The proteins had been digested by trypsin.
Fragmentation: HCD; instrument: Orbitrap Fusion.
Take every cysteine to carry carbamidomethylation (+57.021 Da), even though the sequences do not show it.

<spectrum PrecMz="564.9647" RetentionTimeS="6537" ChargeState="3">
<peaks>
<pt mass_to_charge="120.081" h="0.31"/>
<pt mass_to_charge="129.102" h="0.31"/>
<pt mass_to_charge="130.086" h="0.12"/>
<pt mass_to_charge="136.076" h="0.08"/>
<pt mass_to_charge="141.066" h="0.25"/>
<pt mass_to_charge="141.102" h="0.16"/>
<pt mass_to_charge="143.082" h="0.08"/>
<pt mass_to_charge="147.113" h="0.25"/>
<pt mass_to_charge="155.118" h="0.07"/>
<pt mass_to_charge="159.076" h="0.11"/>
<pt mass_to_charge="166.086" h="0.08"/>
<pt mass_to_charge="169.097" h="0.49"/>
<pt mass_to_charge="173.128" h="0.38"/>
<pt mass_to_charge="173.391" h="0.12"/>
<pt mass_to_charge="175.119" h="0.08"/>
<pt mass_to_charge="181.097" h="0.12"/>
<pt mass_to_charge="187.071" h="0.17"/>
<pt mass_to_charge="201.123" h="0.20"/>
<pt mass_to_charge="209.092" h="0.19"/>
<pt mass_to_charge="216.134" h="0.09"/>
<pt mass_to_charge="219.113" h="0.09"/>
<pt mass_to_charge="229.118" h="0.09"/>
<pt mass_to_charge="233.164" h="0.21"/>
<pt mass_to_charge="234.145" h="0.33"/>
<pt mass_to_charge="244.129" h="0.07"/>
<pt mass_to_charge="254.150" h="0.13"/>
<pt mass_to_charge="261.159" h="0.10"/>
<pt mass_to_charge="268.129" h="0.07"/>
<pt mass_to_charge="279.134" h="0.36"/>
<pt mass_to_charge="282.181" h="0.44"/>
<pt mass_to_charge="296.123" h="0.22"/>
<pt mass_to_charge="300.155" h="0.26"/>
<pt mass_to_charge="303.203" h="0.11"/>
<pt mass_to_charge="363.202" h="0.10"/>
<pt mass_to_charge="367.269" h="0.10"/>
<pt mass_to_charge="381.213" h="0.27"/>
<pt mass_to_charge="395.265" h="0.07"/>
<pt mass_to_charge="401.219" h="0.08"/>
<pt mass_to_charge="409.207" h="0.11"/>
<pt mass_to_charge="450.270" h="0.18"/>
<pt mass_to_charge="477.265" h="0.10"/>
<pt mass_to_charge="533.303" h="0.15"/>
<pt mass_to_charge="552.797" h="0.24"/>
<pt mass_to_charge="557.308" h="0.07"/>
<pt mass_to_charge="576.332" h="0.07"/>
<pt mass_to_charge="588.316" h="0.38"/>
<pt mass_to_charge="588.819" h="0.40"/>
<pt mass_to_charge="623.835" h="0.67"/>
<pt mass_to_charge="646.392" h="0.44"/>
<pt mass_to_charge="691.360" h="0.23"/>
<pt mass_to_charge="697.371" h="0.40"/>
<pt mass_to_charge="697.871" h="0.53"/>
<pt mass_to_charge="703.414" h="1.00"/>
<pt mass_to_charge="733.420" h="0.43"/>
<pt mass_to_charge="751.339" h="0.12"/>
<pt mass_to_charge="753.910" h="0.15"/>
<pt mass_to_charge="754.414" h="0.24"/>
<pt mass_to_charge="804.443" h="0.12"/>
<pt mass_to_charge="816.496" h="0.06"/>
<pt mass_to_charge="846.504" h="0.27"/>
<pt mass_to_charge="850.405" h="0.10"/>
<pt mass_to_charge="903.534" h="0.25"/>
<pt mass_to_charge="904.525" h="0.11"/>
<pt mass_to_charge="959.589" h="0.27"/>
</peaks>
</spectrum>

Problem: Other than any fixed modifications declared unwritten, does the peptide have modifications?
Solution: Negative.

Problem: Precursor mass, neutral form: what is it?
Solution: The value is 1691.872 Da, the product of (m/z − 1.00728) and 3.

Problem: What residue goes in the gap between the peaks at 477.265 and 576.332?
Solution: The interval measures 99.067 and matches valine (V), residue mass 99.068.

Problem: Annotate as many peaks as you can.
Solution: 623.835 = y13++, 697.871 = y14++ isotope, 588.819 = y12++ isotope, 697.371 = y14++, 588.316 = y12++, 234.145 = y2, 120.081 = imm(F), 129.102 = y1-H2O, 300.155 = b3, 147.113 = y1, 552.797 = y11++, 754.414 = y15++ isotope, 691.360 = y7, 187.071 = b2, 753.910 = y15++, 130.086 = y1-NH3, 159.076 = a2, 477.265 = y5, 216.134 = y2-H2O, 244.129 = int. VSG, 576.332 = y6

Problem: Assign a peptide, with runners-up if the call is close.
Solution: ADIFAAGEKVDVSGVSK
P(correct): 0.99
Likely interfering peptide: EPSLGPVFGVK, charge 2, m/z 565.32; its peaks: 303.203 = y3, 450.270 = y4, 646.392 = y6, 703.414 = y7, 816.496 = y8, 903.534 = y9